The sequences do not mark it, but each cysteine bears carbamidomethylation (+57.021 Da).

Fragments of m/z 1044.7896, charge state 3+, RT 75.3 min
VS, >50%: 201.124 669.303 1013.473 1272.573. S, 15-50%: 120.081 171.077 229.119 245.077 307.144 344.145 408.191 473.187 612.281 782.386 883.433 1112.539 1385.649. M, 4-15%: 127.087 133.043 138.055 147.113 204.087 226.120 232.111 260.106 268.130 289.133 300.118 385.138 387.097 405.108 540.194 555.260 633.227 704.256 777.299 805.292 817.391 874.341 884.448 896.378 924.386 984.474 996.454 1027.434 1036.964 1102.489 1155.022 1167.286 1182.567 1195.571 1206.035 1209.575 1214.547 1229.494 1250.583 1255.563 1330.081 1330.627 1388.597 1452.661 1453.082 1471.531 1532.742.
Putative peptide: unassigned

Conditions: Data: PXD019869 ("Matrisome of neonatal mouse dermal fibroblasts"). This sample is of Mus musculus origin. Sample conditions: material: extracellular matrix deposited by neonatal dermal fibroblasts; genotype: wild type; extract: decellularized matrix, urea solubilized, deglycosylated, Lys-C/trypsin digest. Protein cleavage by trypsin. Instrument = LTQ Orbitrap Velos.